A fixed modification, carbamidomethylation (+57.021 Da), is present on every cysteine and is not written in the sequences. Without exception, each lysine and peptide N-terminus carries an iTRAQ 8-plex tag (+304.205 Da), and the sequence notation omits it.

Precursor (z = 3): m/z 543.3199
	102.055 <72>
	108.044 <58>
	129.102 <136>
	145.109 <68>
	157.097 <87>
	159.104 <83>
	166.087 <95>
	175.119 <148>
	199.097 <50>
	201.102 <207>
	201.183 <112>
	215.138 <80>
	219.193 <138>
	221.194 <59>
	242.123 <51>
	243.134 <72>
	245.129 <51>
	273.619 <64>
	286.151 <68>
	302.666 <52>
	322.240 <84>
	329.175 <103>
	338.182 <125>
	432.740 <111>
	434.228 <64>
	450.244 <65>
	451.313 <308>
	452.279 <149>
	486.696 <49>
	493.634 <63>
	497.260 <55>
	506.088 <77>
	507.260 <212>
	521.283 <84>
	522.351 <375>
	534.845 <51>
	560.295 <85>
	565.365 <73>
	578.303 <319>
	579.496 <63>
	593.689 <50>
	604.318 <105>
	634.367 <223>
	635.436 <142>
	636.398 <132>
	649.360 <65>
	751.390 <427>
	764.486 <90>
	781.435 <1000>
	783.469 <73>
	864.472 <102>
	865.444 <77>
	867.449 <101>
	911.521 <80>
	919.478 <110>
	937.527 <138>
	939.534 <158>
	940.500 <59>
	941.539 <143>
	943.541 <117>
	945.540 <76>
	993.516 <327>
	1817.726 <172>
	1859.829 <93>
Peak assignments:
ion	m/z
y1 +K	451.313
y2 +A	522.351
y3 +L	635.436
y4 +E	764.486
b2 +SD	507.260
b3 +P	604.318
b4 +F	751.390
b5 +L	864.472
b6 +E	993.516
immonium E	102.055
Top hit: SDPFLELAK
Match confidence: 0.99
PTMs: only the fixed ones
Calculated monoisotopic mass: 1626.9442 Da
Error: -3.9 ppm
Order taken from the database: S1-D2

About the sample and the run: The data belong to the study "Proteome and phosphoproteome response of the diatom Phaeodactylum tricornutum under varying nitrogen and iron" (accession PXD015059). Sample organism: Phaeodactylum tricornutum. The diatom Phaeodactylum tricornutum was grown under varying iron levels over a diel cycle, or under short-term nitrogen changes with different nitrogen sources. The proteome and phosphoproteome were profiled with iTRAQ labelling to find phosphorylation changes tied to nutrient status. Sample details: material: cells; fraction: fraction 4. These spectra were measured on LTQ Orbitrap Velos.